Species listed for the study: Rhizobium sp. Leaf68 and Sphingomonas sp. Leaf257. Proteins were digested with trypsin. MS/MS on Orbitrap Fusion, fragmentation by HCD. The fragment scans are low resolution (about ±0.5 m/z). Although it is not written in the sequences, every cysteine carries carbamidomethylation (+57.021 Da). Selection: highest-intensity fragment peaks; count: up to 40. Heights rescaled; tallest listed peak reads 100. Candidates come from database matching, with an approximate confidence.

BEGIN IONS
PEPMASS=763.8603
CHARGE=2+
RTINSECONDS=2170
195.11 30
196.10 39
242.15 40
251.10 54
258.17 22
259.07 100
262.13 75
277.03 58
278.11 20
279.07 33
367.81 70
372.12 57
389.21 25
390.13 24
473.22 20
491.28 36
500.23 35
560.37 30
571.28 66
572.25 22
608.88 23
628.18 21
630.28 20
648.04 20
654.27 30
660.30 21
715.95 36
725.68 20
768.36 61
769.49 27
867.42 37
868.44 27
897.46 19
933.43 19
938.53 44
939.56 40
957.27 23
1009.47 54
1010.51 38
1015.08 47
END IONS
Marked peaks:
- 258.17: y2-H2O
- 259.07: b2-H2O
- 277.03: b2
- 372.12: b3-H2O
- 390.13: b3
- 473.22: y4-H2O
- 491.28: y4
- 500.23: b4-H2O
- 560.37: y10-H2O^2+
- 571.28: b5-H2O
- 654.27: y5
- 660.30: b6
- 768.36: y6
- 769.49: y6 13C
- 867.42: y7
- 938.53: y8
- 1009.47: y9
- 1010.51: y9 13C
Rank 1: EM[Oxidation]LQAAVNYSQEK (prob. 99%)
PTMs: oxidation on M2 | Formula: C64H103N17O24S | Precursor mass error: -1.4 ppm | Cleavages seen: 8 of 12 | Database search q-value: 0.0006 | From protein: Argininosuccinate synthase (argG, A0A7Y7UQN2) | Position in protein: 329-341 | Observed mass: 1525.706 Da | Order not shown by the fragments: E1-M2, S10-K13